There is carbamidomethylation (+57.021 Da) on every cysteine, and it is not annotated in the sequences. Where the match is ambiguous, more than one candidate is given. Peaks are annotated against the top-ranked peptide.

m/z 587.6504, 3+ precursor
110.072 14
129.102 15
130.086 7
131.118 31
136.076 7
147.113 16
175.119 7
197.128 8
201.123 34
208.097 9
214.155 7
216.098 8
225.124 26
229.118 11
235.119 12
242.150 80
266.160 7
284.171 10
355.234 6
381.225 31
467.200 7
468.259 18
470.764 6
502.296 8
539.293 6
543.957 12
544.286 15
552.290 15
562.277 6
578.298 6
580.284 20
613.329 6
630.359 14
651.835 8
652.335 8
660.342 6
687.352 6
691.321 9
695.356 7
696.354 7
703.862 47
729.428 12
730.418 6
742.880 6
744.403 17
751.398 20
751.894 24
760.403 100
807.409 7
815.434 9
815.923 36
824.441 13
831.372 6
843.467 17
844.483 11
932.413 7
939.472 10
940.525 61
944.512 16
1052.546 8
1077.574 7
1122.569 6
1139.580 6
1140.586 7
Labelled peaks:
| m/z | ion |
|---|---|
| 147.113 | y1 +K |
| 284.171 | y2 +H |
| 381.225 | y3 +P |
| 468.259 | y4 +S |
| 744.403 | y6 +YI |
| 843.467 | y7 +V |
| 940.525 | y8 +P |
| 470.764 | y8^2 |
| 1077.574 | y9 +H |
| 539.293 | y9^2 |
| 660.342 | y11^2 +QN |
| 703.862 | y12^2 +S |
| 760.403 | y13^2 +L |
| 242.150 | b2 +IQ |
| 355.234 | b3 +L |
| 129.102 | y1-H2O |
| 130.086 | y1-NH3 |
| 266.160 | y2-H2O |
| 651.835 | y11-NH3^2 |
| 751.398 | y13-H2O^2 |
| 751.894 | y13-NH3^2 |
| 815.434 | y14-H2O^2 |
| 815.923 | y14-NH3^2 |
| 225.124 | b2-NH3 |
| 214.155 | a2 |
| 197.128 | PV internal |
| 201.123 | LS internal |
| 216.098 | SQ internal |
| 235.119 | HP internal |
| 467.200 | SQNH internal |
| 110.072 | H immonium |
| 136.076 | Y immonium |
| 652.335 | y11-NH3^2 iso1 |
Plausible peptides: {"IQLSQNHPVYISPHK": "99%"}
Modified residues: none
Calculated mass: 1759.9370 Da
Matched intensity: 69%
Species: Homo sapiens
Precursor neutral mass: 1759.929 Da
Order taken from the database: I1-Q2, Q5-N6, Y10-I11

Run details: The biological source of the sample is Homo sapiens. Cleaved with trypsin. Peptide fragmentation: HCD.